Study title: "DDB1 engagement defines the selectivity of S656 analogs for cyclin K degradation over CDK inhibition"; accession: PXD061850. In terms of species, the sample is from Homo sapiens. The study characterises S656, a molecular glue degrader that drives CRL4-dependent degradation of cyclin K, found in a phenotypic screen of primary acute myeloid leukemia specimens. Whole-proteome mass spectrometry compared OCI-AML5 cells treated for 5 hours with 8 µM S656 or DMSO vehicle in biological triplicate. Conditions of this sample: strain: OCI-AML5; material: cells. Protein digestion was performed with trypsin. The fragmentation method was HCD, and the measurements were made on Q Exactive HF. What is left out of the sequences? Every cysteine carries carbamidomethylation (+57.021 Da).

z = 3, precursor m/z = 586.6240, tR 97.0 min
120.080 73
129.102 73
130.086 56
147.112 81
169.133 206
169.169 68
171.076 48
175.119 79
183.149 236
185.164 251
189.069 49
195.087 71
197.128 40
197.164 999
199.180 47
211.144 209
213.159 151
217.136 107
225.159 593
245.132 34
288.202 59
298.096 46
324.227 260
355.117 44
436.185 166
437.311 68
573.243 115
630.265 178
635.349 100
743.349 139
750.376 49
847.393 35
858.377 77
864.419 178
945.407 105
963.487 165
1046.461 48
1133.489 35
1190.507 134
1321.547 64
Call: (+26)-VVVLMGSTSDLGHCEK
Confidence: fairly confident
Also possible: none in contention
PTMs: an acetaldehyde adduct on the N-terminus
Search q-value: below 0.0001
Protein match: Bifunctional phosphoribosylaminoimidazole carboxylase/phosphoribosylaminoimidazole succinocarboxamide synthetase (PAICS, P22234)
Taxon: Homo sapiens
Order not fixed by the main ion series: V1-V2, C14-E15
Fragment assignments: y1-H2O (129.102), y1-NH3 (130.086), y1 (147.112), VL-CO internal (185.164), MG internal (189.069), GH internal (195.087), a2 (197.164), VL internal (213.159), LM-CO internal (217.136), b2 (225.159), LM internal (245.132), HC internal (298.096), b3 (324.227), GHC internal (355.117), y3 (436.185), b4 (437.311), y4 (573.243), y5 (630.265), y6 (743.349), y7 (858.377), y8 (945.407), y9 (1046.461), y10 (1133.489), y11 (1190.507), y12 (1321.547)